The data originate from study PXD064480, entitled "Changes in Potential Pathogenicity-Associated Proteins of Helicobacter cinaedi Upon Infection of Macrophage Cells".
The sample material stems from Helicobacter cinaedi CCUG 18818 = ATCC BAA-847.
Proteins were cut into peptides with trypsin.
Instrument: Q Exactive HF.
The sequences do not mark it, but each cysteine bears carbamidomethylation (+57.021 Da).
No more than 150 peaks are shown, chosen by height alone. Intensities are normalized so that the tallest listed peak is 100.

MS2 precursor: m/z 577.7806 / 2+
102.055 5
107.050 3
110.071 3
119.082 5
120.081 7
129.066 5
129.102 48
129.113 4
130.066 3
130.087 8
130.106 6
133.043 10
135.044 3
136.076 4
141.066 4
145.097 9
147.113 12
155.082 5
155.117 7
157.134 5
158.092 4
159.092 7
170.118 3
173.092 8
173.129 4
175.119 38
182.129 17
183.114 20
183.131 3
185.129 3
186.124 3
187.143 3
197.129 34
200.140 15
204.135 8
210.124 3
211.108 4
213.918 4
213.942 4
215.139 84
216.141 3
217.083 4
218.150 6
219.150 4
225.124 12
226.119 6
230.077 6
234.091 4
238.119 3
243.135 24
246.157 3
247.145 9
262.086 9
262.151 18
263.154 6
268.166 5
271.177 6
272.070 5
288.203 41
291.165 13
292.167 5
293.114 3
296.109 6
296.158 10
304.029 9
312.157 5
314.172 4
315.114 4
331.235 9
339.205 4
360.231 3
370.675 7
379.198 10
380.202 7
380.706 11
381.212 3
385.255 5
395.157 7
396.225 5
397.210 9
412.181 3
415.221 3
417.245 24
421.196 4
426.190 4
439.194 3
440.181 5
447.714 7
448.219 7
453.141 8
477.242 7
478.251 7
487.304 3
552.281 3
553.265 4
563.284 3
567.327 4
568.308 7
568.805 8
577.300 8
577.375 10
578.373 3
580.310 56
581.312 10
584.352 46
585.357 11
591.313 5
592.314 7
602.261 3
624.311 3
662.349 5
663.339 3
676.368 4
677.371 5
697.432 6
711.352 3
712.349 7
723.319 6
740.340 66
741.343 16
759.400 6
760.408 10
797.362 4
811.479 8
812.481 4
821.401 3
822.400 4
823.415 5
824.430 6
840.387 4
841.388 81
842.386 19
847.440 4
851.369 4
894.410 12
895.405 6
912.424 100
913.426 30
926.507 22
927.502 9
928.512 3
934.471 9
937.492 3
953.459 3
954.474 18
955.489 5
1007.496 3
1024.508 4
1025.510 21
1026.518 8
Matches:
* ELATCYELR - 99%
Modified residues: only the fixed ones; Chemical formula: C49H79N13O17S; Calculated mass: 1153.5438 Da; Mass error: +2.5 ppm; Matched intensity: 52%; Backbone bonds with an ion: 8 of 8; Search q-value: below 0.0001; Order taken from the database: none
What each peak is:
- a1, 102.055
- imm R, 129.113
- imm C(cam), 133.043
- imm Y, 136.076
- int. AT-CO, 145.097
- int. AT-H2O, 155.082
- int. LA-CO, 157.134
- y1-NH3, 158.092
- int. AT, 173.092
- y1, 175.119
- int. LA, 185.129
- a2, 215.139
- a2 isotope, 216.141
- b2-H2O, 225.124
- int. TC-CO, 234.091
- b2, 243.135
- int. TC, 262.086
- y2-NH3, 271.177
- y2, 288.203
- int. YE, 293.114
- b3-H2O, 296.158
- b3, 314.172
- y5++, 370.675
- b4-H2O, 397.210
- b4, 415.221
- y3, 417.245
- y6++, 421.196
- y7-H2O++, 447.714
- y7-H2O++ isotope, 448.219
- int. CYE, 453.141
- y4-NH3, 563.284
- y4, 580.310
- y4 isotope, 581.312
- y5-NH3, 723.319
- y5, 740.340
- y5 isotope, 741.343
- y6, 841.388
- y6 isotope, 842.386
- y7-H2O, 894.410
- y7-H2O isotope, 895.405
- y7, 912.424
- y7 isotope, 913.426
- y8-H2O, 1007.496
- y8, 1025.510
- y8 isotope, 1026.518
Another precursor seems to contribute: KALESFWSGK (2+, m/z 576.81): y1 147.113, b2 200.140, y2 204.135, y3 291.165, y4 477.242, y5 624.311, b6 676.368, y6 711.352, y7 840.387, y9 1024.508